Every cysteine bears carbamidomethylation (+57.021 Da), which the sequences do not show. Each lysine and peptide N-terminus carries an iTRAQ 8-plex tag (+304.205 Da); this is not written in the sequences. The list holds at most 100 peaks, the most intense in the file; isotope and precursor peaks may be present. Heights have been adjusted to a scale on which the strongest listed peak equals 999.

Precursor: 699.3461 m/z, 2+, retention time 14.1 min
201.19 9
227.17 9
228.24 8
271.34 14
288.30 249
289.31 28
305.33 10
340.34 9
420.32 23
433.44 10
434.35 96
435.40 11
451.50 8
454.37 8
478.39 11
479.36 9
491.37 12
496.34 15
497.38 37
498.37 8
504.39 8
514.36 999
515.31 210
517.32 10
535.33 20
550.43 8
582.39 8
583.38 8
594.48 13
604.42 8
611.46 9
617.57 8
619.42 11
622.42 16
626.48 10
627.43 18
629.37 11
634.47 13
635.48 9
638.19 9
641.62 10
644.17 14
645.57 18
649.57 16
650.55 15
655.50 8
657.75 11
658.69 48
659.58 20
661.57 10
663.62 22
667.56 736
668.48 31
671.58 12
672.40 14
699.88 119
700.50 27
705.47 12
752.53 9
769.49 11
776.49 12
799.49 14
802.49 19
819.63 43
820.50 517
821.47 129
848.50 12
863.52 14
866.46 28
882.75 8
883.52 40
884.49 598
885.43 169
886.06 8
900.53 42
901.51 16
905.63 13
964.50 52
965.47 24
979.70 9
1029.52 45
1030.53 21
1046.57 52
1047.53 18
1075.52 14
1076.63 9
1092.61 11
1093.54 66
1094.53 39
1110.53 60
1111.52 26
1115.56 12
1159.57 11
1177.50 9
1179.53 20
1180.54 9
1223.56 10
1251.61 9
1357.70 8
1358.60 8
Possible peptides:
1. ETSM[+15.9949]DPELR (99%)
Monoisotopic mass: 1396.6811 Da
Error: -2.5 ppm
Explained intensity: 50%
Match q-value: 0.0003
Residues the ladder does not order: T2-D5, P6-E7, L8-R9
Fragment annotation: 288.30 [y2]; 434.35 [b1]; 435.40 [b1 13C]; 497.38 [y4-NH3]; 498.37 [y4-NH3 13C]; 514.36 [y4]; 515.31 [y4 13C]; 866.46 [b5-H2O]; 884.49 [b5]; 885.43 [b5 13C]; 964.50 [y8]; 965.47 [y8 13C]; 1093.54 [b7-NH3]; 1094.53 [b7-NH3 13C]; 1110.53 [b7]; 1111.52 [b7 13C]

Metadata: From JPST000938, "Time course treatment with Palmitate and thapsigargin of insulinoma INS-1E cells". Source organism: Rattus rattus. Recorded for this sample: material: INS-1E insulinoma cells; strain: INS-1E. The digesting enzyme was trypsin. Spectra were acquired by CID fragmentation; the instrument was LTQ Orbitrap Velos. Fragment masses are of low resolution, good to about 0.5 m/z.